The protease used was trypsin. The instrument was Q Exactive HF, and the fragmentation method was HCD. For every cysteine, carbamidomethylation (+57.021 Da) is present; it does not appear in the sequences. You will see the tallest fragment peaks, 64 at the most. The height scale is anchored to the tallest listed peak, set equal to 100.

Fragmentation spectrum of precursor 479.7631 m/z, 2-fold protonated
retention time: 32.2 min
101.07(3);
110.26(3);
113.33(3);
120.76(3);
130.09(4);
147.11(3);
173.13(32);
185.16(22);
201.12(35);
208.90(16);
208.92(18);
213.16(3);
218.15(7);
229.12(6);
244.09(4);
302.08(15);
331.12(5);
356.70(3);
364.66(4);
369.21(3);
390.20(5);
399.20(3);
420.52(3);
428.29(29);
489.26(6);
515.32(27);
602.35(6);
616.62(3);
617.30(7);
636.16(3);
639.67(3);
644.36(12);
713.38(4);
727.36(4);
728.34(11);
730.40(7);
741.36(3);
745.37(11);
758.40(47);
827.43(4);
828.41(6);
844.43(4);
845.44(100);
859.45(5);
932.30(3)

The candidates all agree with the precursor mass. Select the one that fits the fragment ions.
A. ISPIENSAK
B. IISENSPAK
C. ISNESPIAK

The answer is C, ISNESPIAK. Matched b and y ions per candidate: 6 for A, 4 for B and 8 for C.

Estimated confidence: near certain, 99%
Matched peaks: y1-17 at 130.09, y1 at 147.11, a2 at 173.13, b2 at 201.12, y2 at 218.15, internal-NE at 244.09, internal-SNE at 331.12, internal-SPIA at 369.21, y4 at 428.29, y5 at 515.32, y6 at 644.36, y7 at 758.40, y8-18 at 827.43, y8-17 at 828.41, y8 at 845.44